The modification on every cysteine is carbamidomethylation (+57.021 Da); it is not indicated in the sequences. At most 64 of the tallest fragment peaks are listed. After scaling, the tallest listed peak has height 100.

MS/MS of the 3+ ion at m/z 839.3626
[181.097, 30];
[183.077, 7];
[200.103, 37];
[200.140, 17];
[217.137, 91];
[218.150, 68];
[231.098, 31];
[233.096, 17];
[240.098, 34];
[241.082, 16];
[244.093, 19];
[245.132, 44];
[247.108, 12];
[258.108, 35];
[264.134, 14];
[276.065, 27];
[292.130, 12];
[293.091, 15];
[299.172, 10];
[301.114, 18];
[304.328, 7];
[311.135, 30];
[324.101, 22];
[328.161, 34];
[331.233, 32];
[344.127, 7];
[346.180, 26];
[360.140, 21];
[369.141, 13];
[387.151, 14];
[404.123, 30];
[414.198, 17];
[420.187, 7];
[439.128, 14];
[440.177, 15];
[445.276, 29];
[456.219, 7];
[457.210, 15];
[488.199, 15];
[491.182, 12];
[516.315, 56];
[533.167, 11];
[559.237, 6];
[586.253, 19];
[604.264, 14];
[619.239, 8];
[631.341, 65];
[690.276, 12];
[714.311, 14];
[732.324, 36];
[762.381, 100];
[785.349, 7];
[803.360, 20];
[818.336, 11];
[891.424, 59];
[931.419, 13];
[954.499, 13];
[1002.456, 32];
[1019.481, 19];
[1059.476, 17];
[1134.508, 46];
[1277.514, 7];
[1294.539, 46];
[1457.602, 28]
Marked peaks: 218.150 is y2; 331.233 is y3; 445.276 is y4; 516.315 is y5; 631.341 is y6; 762.381 is y7; 891.424 is y8; 1019.481 is y9; 1134.508 is y10; 1294.539 is y11; 1457.602 is y12; 245.132 is b2; 346.180 is b3; 604.264 is b5; 732.324 is b6; 803.360 is b7; 931.419 is b8; 1059.476 is b9; 200.140 is y2-H2O; 1002.456 is y9-NH3; 1277.514 is y11-NH3; 457.210 is b4-H2O; 586.253 is b5-H2O; 714.311 is b6-H2O; 785.349 is b7-H2O; 217.137 is a2; 200.103 is QA internal; 231.098 is TE internal; 233.096 is MT internal; 240.098 is EQ-H2O internal; 244.093 is DQ internal; 258.108 is EQ internal; 264.134 is QY-CO internal; 276.065 is CD internal; 292.130 is QY internal; 299.172 is ANL internal; 301.114 is DAN internal; 324.101 is YC internal; 328.161 is QAQ internal; 360.140 is TEE internal; 369.141 is EEQ-H2O internal; 387.151 is EEQ internal; 404.123 is CDQ internal; 414.198 is DANL internal; 420.187 is QQY internal; 439.128 is YCD internal; 456.219 is QAQQ internal; 488.199 is TEEQ internal; 491.182 is MTEE internal; 533.167 is CDQE internal
Leading candidate: IMTEEQAQQYCDQEMDANLAK
P(correct): 0.99
Molecular formula: C102H162N28O40S3; Theoretical neutral mass: 2515.0665 Da; Neutral mass: 2515.066 Da

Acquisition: Proteolysis was carried out with trypsin. MS instrument: Q Exactive.